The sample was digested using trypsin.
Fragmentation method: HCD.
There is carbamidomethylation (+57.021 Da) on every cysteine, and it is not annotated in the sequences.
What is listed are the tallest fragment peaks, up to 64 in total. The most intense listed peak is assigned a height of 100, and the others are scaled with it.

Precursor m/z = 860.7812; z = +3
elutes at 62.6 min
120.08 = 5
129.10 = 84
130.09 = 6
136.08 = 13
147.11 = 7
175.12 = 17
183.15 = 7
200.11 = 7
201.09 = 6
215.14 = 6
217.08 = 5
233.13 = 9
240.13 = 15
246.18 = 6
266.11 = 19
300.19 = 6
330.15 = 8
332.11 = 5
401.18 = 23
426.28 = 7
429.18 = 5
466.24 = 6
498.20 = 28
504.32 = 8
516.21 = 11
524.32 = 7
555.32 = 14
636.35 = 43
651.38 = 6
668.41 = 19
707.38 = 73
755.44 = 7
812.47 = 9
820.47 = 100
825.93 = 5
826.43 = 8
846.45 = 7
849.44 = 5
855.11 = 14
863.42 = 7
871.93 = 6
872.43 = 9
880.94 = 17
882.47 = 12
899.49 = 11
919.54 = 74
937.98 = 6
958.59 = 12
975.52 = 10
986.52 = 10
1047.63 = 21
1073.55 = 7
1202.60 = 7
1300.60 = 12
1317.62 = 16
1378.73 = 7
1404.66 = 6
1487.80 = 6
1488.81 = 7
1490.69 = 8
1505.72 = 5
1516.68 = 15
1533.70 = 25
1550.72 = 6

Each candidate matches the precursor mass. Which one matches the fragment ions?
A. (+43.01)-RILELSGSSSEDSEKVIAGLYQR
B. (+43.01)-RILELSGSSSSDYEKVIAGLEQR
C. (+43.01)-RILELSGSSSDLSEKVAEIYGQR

Best fit: A

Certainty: confident
Assignments: y(7) = 820.47 | y(8) = 919.54 | y(6) = 707.38 | y(5) = 636.35 | b(14) = 1533.70 | y(9) = 1047.63 | b(5) = 668.41 | y(1) = 175.12 | b(16)(2+) = 880.94 | b(12) = 1317.62 | b(14)-17 = 1516.68 | b(4) = 555.32 | precursor-17(3+) = 855.11 | immonium Y = 136.08 | b(8)-17 = 882.47 | b(12)-17 = 1300.60 | b(8) = 899.49 | b(9) = 986.52 | b(16)-17(2+) = 872.43 | b(7) = 812.47 | y(9)(2+) = 524.32 | b(10) = 1073.55 | b(1) = 200.11 | y(12) = 1378.73 | b(6) = 755.44 | b(3) = 426.28 | b(11) = 1202.60 | b(16)-18(2+) = 871.93 | y(3) = 466.24 | b(13) = 1404.66 | b(5)-17 = 651.38 | internal SE = 217.08 | a(14) = 1505.72 | internal SED = 332.11